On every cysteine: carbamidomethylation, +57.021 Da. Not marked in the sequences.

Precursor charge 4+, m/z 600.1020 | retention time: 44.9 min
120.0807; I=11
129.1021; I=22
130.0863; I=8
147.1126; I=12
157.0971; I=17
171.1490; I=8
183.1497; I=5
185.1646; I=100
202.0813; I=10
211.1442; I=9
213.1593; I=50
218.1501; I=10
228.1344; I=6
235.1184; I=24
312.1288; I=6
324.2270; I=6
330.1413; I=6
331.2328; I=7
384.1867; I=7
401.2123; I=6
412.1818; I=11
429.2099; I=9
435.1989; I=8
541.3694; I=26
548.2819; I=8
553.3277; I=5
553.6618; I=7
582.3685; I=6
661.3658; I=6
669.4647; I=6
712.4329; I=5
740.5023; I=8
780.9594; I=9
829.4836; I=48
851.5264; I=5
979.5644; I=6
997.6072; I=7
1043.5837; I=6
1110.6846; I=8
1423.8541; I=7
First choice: LVVGASNVPHAEILEQAKPILAK
Match confidence: 99%
Alternatives: -
PTMs: none | Monoisotopic mass: 2396.3791 Da | Explained intensity: 88% | Backbone bonds with an ion: 14 of 22 | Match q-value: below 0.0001 | Precursor neutral mass: 2396.379 Da
Labelled peaks:
y1-H2O+: 129.1021
y1-NH3+: 130.0863
y1+: 147.1126
int(VG): 157.0971
int(PI-CO): 183.1497
a2+: 185.1646
int(SN): 202.0813
int(PI): 211.1442
b2+: 213.1593
y2+: 218.1501
int(VGA): 228.1344
int(PH): 235.1184
int(PIL): 324.2270
int(GASN): 330.1413
y3+: 331.2328
int(PHAE): 435.1989
y5+: 541.3694
int(PHAEI): 548.2819
y15+++: 553.3277
y15+++ 13C: 553.6618
int(PHAEIL): 661.3658
y6+: 669.4647
y13++: 712.4329
y7+: 740.5023
y14++: 780.9594
y15++: 829.4836
y8-NH3+: 851.5264
y18++: 979.5644
y9+: 997.6072
y20++: 1043.5837
y10+: 1110.6846
y13+: 1423.8541

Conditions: Protease: trypsin. Measured on Q Exactive (HCD).